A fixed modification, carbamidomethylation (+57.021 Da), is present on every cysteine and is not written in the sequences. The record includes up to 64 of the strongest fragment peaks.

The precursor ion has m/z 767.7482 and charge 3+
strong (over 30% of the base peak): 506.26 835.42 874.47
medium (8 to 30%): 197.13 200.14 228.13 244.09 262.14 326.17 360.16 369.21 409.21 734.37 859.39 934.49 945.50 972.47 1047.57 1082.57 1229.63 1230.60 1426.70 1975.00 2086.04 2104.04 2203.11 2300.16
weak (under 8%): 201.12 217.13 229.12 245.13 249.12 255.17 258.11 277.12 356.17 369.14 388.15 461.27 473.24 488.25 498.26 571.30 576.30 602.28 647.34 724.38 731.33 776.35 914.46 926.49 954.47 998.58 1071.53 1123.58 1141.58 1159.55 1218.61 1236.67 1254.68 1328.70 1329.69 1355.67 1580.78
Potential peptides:
1. NLGEINTALNTLLVTSADSNLK (confidence 0.90)
PTMs: none
Calculated mass: 2300.2224 Da
Error: +0.2 ppm
Intensity explained: 22%
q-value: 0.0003
Organism: Saccharomyces cerevisiae
Residues whose order the peaks leave open: N1-L2, G3-L9, N10-T11, S19-K22
Peaks accounted for:
mz,ion
200.14,a2
228.13,b2
409.21,y8-H2O^2
461.27,y4
576.30,y5
647.34,y6
734.37,y7
835.42,y8
926.49,b9
934.49,y9
1047.57,y10
1123.58,b11-H2O
1141.58,b11
1254.68,b12

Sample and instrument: Source species: Saccharomyces cerevisiae. Conditions of this sample: material: affinity pull-down eluate. enzyme=trypsin. What were the spectra measured on? Orbitrap Fusion Lumos. Processing: isotope clusters collapsed and converted to charge 1; other peaks left as measured.